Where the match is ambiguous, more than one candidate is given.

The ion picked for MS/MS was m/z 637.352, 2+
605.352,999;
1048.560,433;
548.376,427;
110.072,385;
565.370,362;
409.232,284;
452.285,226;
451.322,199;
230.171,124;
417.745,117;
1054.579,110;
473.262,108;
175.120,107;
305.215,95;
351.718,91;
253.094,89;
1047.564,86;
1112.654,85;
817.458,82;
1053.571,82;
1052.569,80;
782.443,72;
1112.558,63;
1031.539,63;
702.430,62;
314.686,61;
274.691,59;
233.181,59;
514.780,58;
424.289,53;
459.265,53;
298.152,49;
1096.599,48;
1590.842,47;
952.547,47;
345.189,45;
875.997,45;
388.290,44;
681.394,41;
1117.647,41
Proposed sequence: [TMTpro]-TQFTIGM[Oxidation]R, probability 90%
Calculated monoisotopic mass: 1272.6821 Da; Bonds covered: 4 of 7; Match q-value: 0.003; Species: Mus musculus; Measured neutral mass: 1272.689 Da; Order not shown by the fragments: T1-F3, I5-G6
Fragment assignments:
y1: 175.120
b3: 681.394
b4: 782.443
b6: 952.547
precursor-CH4SO++: 605.352
whole tag: 305.215

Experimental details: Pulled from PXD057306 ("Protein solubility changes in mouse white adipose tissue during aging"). Sample organism: Mus musculus. The sample: run type: fraction series; material: white adipose tissue; fraction: basic pH reverse phase fraction 34. Cleaved with trypsin. MS2 spectra: HCD, acquired on Q Exactive HF.